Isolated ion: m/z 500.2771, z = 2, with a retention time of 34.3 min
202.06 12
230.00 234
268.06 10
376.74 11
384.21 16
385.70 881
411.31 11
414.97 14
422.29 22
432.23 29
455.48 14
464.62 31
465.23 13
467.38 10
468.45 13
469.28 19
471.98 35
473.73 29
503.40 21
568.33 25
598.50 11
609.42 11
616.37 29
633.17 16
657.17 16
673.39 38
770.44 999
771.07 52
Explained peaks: 432.23 (y4) | 503.40 (y5) | 616.37 (y6) | 673.39 (y7) | 770.44 (y8) | 385.70 (y8++) | 471.98 (y9++) | 230.00 (b2) | 568.33 (b6)
Ranking:
1. GD(cam)PGLATIAK: 40%
2. (cam)-GDPGLATIAK: 30%
The fragments leave the site open.

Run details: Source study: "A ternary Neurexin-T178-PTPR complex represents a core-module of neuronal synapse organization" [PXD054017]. Species in the dataset: Mus musculus and Rattus norvegicus. Experimental condition: material: brain membrane fraction; treatment: affinity purification with anti-GBRA1; method: Orbitrap Elite, CID top10. Proteolytic enzyme: trypsin. Fragment tolerance: 0.5 m/z.